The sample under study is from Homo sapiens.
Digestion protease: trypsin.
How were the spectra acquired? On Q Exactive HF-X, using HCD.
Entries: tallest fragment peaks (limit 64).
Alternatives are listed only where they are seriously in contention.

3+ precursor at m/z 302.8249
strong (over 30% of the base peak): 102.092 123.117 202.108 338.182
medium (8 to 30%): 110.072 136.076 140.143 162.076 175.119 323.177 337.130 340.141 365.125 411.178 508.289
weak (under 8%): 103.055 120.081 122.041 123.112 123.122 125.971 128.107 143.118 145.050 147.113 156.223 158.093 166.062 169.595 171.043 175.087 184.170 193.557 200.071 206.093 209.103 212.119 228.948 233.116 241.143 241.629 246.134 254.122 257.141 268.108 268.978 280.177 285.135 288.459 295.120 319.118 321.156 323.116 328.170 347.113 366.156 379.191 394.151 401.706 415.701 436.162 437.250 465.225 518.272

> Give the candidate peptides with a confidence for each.
NFHAVYR, probability 99%

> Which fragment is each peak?
175.119 = y1, 338.182 = y2, 169.595 = y2²⁺, 437.250 = y3, 508.289 = y4, 323.177 = y5²⁺, 158.093 = y1-NH3, 321.156 = y2-NH3, 246.134 = y4-NH3²⁺, 110.072 = H immonium, 120.081 = F immonium, 136.076 = Y immonium